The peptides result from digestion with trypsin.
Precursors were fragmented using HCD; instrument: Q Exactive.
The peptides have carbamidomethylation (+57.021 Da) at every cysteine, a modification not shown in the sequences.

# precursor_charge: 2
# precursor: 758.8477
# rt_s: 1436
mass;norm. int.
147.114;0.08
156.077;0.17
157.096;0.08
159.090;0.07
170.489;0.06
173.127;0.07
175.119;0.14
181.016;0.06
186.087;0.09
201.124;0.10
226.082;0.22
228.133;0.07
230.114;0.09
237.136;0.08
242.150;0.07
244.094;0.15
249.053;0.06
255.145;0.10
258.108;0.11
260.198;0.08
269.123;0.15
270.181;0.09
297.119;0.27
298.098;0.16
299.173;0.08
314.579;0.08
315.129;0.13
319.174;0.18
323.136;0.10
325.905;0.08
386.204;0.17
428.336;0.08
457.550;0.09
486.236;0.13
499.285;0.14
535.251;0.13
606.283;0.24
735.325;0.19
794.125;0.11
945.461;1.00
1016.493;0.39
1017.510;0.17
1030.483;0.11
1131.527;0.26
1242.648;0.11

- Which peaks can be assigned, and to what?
  175.119 y1+ +R | 319.174 y3+ +GS | 535.251 y5+ +SE | 606.283 y6+ +A | 735.325 y7+ +E | 945.461 y9+ +PL | 1016.493 y10+ +A | 1131.527 y11+ +D | 244.094 b2+ +EN | 315.129 b3+ +A | 226.082 b2-H2O+ | 297.119 b3-H2O+ | 298.098 b3-NH3+ | 186.087 int(NA) | 258.108 int(AAD)

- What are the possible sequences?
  {"ENAADAPLEASEGSR": "99%"}

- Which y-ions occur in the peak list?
  y1, y3, y5, y6, y7, y9, y10 and y11.

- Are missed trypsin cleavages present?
  Count: 0.